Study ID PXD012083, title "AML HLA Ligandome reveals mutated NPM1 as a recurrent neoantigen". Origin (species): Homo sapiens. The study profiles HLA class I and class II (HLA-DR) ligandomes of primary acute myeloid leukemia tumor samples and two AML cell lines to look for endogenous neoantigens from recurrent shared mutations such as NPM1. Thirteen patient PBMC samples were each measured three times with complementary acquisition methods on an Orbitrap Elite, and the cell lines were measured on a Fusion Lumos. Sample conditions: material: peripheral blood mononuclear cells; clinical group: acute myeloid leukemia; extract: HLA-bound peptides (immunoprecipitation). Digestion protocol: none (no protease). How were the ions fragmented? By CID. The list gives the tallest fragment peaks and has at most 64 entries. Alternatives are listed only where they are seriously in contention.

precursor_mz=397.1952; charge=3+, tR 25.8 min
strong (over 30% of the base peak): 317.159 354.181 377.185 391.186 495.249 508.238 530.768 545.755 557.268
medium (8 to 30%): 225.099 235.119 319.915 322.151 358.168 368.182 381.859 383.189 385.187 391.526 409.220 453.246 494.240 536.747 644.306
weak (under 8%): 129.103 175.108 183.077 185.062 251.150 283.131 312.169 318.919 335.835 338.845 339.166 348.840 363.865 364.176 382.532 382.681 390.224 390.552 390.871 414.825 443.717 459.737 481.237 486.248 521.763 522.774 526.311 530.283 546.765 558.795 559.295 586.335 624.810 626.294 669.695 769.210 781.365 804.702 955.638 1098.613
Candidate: (ac)-SAARESHPHGV (confident)
Chemical formula: C49H76N18O17
Precursor error: +0.2 ppm
Matched intensity: 58%
Protein: Small acidic protein (SMAP, O00193)
Residues: 2-12
Order taken from the database: R4-E5
Fragment ions: {"175.108": "y2 +GV", "312.169": "y3 +H", "409.220": "y4 +P", "317.159": "y6(2+) +SH", "459.737": "y8(2+) +RE", "495.249": "y9(2+) +A", "530.768": "y10(2+) +A", "354.181": "y10(3+)", "557.268": "b5", "644.306": "b6 +S", "781.365": "b7 +H", "391.186": "b7(2+)", "508.238": "b9(2+) +PH", "536.747": "b10(2+) +G", "486.248": "y9-H2O(2+)", "521.763": "y10-H2O(2+)", "183.077": "b2-H2O", "626.294": "b6-H2O", "391.526": "parent-NH3(3+)", "225.099": "internal-SH", "235.119": "internal-HP", "322.151": "internal-SHP"}